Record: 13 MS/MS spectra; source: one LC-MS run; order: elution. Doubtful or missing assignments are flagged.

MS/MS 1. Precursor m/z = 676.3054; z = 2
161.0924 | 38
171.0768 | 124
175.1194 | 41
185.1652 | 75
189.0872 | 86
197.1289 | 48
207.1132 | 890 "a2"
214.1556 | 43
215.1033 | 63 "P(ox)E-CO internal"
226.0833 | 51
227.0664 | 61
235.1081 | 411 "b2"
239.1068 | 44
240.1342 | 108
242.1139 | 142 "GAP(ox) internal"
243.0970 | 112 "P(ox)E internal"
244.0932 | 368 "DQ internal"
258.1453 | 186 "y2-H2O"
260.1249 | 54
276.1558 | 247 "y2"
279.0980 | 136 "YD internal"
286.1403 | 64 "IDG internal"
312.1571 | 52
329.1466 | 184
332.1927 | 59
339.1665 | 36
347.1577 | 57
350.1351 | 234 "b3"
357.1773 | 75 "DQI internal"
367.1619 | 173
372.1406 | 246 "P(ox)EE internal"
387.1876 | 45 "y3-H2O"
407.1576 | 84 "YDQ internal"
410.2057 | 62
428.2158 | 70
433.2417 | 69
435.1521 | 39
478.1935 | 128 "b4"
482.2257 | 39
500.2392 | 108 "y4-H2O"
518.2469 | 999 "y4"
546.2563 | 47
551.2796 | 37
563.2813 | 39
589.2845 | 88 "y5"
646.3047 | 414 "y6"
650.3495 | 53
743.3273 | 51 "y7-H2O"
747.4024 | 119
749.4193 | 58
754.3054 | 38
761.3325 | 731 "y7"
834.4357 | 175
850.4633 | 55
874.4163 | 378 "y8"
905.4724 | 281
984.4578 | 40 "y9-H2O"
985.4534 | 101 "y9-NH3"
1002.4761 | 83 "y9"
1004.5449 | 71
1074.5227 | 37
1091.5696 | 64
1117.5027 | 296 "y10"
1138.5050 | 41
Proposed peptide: AYDQIDGAP(ox)EEK
Conf.: 75%
Other possibilities: other (confidence 25%)

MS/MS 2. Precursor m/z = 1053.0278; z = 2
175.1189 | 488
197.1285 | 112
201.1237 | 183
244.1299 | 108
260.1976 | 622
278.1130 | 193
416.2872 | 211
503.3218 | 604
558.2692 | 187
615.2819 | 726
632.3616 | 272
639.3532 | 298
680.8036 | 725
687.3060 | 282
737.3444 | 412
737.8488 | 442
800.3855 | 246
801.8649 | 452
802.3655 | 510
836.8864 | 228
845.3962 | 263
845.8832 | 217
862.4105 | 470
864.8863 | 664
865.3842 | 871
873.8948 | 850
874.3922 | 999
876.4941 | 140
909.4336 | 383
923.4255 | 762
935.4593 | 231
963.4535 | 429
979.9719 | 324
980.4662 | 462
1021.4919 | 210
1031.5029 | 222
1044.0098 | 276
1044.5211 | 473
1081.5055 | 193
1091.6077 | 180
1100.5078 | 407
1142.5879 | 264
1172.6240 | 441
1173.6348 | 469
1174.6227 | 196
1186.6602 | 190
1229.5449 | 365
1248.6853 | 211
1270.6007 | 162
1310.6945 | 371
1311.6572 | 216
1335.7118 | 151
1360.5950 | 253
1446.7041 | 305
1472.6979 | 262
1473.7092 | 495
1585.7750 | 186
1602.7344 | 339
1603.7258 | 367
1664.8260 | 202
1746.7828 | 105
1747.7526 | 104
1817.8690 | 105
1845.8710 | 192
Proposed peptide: no peptide assigned

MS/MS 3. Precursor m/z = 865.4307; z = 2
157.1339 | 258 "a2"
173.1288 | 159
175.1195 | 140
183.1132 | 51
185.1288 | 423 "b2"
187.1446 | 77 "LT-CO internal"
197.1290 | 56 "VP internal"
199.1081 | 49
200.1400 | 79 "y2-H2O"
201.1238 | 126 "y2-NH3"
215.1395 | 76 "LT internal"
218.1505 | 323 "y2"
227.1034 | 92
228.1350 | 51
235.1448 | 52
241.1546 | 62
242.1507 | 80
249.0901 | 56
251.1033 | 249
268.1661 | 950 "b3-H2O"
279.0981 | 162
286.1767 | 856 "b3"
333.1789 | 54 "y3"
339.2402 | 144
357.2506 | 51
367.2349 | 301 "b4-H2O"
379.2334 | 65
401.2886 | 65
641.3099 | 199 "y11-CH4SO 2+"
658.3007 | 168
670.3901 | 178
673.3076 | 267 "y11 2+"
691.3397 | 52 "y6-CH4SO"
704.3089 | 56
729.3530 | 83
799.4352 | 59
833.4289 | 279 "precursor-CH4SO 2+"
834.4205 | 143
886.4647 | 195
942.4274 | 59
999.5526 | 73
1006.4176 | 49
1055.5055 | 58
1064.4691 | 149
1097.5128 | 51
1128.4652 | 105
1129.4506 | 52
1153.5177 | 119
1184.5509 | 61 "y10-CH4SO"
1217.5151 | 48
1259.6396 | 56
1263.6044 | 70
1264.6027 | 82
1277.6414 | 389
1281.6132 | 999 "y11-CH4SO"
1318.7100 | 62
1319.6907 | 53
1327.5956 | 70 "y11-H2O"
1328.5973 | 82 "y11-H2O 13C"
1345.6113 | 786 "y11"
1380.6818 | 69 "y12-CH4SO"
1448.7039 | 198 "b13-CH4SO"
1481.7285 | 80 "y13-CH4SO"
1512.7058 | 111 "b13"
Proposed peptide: ALTVPELTQQM(ox)FDAK, carrying a sodium ion in place of a proton (+21.982 Da) at an undetermined site
Conf.: 35%
Other possibilities: other (confidence 65%)

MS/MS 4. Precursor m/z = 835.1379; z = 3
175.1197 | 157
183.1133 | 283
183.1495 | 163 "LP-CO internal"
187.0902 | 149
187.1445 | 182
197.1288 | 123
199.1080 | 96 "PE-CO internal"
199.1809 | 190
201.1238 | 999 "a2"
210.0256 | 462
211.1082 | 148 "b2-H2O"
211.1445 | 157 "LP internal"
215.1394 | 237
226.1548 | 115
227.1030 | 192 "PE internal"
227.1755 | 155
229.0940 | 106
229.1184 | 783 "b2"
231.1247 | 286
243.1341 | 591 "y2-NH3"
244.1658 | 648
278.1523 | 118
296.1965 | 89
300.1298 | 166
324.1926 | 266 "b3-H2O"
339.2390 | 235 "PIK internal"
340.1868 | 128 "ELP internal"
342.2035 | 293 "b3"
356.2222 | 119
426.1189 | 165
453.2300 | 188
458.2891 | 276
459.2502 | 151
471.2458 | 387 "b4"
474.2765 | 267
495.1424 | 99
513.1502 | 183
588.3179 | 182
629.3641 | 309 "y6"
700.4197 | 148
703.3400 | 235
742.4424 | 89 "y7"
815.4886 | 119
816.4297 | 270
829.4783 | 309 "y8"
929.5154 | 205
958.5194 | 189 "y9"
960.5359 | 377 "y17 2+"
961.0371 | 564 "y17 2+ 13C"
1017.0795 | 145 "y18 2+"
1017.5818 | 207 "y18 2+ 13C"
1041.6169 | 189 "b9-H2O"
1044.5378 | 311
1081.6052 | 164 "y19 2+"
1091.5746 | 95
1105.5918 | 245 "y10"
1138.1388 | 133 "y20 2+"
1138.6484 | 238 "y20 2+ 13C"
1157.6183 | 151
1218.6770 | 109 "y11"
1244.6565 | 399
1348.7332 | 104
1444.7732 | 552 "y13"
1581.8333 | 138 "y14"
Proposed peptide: EVIELPIKHPEIFESLGIAQP(ox)K
Conf.: 70%
Other possibilities: other (confidence 30%)

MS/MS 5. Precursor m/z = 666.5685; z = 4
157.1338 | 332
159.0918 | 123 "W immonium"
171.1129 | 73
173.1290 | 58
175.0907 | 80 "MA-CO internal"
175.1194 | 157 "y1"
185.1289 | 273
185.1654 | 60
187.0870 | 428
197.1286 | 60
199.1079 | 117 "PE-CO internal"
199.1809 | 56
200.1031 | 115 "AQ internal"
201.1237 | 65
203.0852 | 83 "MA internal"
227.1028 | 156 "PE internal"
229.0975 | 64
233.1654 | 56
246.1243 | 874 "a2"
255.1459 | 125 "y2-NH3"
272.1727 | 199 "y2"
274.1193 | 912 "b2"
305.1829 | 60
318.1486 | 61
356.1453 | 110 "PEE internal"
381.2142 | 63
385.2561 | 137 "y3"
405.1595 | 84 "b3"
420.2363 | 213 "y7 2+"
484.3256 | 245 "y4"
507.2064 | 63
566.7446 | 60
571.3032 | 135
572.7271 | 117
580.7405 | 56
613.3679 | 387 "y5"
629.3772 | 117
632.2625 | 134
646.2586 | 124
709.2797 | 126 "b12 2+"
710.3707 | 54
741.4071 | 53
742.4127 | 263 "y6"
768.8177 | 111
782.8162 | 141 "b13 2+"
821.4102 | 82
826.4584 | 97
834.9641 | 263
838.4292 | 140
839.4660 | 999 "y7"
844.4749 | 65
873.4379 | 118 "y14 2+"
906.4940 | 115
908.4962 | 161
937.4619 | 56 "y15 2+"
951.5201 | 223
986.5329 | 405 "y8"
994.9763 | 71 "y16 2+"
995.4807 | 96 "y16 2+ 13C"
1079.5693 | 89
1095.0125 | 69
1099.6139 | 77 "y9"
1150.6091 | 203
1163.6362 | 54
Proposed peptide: SWMAAQDQPHENFIFPEEVLPR and a sodium ion in place of a proton (+21.982 Da), position not fixed by the fragments
Conf.: 90%
Other possibilities: none found

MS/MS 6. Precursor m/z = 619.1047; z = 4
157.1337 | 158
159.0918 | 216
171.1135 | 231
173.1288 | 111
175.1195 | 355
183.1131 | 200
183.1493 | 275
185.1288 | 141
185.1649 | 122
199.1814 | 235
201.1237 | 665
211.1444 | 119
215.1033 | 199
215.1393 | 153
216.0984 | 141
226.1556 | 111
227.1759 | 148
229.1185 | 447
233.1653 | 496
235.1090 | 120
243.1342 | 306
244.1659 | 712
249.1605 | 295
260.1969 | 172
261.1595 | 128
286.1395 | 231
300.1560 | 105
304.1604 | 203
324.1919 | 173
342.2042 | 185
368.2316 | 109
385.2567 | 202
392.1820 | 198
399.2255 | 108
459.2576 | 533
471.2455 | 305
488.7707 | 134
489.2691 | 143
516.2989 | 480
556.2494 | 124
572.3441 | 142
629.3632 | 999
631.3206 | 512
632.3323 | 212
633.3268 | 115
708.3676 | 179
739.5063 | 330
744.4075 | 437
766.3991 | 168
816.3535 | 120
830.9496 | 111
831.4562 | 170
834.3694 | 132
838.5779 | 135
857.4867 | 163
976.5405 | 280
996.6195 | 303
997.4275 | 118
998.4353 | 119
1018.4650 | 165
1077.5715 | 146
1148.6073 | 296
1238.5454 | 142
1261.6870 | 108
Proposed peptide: unidentified

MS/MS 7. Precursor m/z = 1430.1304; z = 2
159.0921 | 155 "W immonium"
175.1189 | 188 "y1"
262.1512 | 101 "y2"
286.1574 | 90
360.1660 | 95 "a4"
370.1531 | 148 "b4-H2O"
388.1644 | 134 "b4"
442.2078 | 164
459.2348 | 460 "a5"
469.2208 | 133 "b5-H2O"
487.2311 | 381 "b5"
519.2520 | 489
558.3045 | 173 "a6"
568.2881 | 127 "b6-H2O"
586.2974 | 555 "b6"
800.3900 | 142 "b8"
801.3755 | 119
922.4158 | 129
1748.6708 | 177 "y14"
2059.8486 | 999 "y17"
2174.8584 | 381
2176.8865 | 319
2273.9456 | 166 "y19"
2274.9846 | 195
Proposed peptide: GGAW(ox)VVVDPTINEEMMEM(ox)YADVQSR
Conf.: 15%
Other possibilities: GGAW(ox)VVVDPTINEEMM(ox)EMYADVQSR (confidence 10%); GGAW(ox)VVVDPTINEEM(ox)MEMYADVQSR (confidence 10%); other (confidence 65%)
Too few site-determining ions to place the modification firmly.

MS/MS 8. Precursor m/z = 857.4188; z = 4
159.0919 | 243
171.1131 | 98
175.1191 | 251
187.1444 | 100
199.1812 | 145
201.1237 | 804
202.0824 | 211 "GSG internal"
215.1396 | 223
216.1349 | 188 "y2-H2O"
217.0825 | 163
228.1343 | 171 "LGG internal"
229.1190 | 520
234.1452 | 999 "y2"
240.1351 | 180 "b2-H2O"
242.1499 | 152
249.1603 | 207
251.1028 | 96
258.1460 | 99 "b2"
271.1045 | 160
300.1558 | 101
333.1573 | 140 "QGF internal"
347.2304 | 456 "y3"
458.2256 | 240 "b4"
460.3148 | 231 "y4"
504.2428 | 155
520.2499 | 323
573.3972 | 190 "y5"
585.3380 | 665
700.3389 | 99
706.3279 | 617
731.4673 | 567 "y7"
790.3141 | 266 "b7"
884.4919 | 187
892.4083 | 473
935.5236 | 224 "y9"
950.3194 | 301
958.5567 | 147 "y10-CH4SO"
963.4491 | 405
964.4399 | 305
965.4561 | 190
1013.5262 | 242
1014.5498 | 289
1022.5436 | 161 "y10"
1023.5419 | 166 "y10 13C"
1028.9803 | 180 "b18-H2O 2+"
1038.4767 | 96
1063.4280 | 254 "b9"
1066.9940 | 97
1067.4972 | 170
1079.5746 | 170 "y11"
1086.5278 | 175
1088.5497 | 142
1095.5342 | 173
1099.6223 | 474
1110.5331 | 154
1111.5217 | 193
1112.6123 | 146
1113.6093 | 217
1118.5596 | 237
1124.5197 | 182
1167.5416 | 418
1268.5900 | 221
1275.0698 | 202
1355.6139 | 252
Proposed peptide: KEAEGC(cam)DC(cam)LQGFQLTHSLGGGTGSGM(ox)GTLLISK as its M+1 isotope
Conf.: 70%
Other possibilities: KEAEGC(cam)DC(cam)LQGFQ(deam)LTHSLGGGTGSGM(ox)GTLLISK (confidence 15%); other (confidence 15%)
A deamidated peptide is hard to tell from a heavier isotope of the unmodified one.

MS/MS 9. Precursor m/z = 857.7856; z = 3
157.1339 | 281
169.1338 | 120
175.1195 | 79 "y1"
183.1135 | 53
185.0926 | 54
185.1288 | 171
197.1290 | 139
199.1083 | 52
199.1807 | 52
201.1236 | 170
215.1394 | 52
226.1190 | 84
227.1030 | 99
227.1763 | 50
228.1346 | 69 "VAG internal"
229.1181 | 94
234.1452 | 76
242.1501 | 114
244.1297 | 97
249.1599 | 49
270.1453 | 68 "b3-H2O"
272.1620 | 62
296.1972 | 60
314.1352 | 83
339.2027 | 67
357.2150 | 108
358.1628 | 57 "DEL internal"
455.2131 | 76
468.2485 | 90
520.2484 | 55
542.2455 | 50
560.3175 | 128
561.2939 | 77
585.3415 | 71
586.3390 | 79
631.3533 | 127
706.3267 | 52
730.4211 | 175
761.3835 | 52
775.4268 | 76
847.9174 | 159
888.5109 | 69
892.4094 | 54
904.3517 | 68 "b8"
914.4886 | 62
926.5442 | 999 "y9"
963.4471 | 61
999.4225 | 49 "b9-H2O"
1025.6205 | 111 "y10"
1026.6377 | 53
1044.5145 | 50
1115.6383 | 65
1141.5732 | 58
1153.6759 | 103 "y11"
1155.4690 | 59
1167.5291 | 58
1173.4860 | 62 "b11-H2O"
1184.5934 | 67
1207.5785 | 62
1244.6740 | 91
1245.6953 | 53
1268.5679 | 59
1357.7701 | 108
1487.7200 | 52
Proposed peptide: TSVEDQDELSSLLQVPIVAGTVNR as its M+1 isotope
Conf.: 55%
Other possibilities: VPGGRPRSRSASMVNMASVGGGATLR (confidence 5%); other (confidence 40%)
Different peptides fit this precursor.

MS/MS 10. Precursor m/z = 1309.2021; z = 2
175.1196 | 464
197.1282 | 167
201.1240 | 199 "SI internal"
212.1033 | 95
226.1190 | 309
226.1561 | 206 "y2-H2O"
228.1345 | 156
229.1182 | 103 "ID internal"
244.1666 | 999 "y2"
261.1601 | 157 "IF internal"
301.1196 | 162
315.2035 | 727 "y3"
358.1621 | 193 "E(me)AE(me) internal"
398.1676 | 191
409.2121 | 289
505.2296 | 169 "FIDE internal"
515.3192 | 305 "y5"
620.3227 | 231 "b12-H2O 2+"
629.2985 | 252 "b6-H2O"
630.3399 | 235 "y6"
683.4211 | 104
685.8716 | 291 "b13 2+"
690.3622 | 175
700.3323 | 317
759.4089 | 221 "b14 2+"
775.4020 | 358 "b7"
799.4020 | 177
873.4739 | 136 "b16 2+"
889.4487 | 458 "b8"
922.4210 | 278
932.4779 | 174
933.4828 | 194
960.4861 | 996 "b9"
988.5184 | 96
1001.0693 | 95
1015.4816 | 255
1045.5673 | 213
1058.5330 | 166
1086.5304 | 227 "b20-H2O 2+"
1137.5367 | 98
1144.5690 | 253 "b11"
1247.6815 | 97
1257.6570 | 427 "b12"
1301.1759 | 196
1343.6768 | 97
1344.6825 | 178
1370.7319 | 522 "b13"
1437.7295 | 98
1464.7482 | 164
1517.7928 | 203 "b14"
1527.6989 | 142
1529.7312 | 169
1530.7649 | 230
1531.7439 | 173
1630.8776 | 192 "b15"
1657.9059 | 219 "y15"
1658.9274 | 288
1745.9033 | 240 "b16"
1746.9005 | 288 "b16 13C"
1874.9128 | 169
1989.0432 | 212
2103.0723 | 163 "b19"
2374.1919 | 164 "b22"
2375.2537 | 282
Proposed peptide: AFAE(me)AE(me)KNAPSIIFIDEIDSIAPK
Conf.: 55%
Other possibilities: AFAEAE(me)K(me)NAPSIIFIDEIDSIAPK (confidence 15%); AFAE(me)AEK(me)NAPSIIFIDEIDSIAPK (confidence 15%); other (confidence 15%)
Too few site-determining ions to place the modification firmly.

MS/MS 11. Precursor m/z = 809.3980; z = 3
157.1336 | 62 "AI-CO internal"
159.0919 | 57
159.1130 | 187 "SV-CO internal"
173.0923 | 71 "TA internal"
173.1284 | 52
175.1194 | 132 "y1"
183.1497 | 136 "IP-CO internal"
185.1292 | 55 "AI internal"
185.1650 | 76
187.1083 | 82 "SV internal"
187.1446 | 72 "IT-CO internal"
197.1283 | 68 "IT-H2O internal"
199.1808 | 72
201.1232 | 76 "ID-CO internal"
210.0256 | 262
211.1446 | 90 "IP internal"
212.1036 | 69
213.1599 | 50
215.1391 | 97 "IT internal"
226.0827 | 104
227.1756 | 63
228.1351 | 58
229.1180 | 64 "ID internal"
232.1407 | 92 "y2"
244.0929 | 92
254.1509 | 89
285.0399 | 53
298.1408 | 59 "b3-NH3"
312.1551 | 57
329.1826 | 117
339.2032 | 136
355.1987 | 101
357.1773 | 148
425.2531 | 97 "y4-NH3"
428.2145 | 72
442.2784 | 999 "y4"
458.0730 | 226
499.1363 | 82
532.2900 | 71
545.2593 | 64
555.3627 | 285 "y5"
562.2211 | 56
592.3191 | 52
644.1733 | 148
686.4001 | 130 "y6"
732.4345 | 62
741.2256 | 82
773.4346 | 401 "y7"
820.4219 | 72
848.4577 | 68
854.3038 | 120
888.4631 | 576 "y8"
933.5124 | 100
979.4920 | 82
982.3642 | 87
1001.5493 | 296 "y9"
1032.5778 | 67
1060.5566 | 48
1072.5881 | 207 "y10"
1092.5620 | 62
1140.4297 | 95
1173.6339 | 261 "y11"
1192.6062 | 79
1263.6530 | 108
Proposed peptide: QSVC(cam)EPMQTGITAIDSMIPIGR with a sodium ion in place of a proton (+21.982 Da) (unlocalised)
Conf.: 90%
Other possibilities: none found

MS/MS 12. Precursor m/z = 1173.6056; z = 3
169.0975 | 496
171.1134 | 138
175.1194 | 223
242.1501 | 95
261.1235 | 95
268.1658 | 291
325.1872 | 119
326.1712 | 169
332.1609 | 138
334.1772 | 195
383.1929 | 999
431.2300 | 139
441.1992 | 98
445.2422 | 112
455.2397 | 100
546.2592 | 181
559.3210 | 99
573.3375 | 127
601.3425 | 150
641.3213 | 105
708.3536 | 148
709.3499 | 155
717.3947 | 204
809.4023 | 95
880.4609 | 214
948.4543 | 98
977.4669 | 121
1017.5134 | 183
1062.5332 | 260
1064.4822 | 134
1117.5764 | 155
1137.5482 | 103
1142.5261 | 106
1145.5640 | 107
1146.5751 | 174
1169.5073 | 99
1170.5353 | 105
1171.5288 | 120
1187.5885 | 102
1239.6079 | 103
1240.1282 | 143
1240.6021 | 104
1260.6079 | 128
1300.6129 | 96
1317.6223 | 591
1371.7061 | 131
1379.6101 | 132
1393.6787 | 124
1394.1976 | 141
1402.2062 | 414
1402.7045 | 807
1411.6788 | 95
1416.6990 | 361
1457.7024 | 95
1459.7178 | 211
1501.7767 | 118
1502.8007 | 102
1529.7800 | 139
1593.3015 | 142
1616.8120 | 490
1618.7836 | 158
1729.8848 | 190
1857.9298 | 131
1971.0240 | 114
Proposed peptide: no confident match

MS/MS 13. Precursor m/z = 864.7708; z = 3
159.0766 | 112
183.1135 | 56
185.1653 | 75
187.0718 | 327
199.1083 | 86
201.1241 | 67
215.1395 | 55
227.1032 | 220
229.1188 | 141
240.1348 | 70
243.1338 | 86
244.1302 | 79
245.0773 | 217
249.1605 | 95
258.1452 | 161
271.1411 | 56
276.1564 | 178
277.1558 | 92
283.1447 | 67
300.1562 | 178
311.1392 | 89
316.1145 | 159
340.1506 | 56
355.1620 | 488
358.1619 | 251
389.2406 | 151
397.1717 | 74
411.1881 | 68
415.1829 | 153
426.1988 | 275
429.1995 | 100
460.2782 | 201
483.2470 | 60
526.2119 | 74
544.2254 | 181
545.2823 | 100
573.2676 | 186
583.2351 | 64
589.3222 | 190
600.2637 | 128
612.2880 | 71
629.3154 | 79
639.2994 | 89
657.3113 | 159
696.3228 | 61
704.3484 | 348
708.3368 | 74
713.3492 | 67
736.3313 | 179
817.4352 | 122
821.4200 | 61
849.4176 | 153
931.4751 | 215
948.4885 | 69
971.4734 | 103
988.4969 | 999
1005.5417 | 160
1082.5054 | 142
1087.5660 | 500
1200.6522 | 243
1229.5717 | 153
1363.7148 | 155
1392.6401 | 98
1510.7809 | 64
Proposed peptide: unknown

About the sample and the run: Protein cleavage by trypsin. Spectra were acquired on Q Exactive.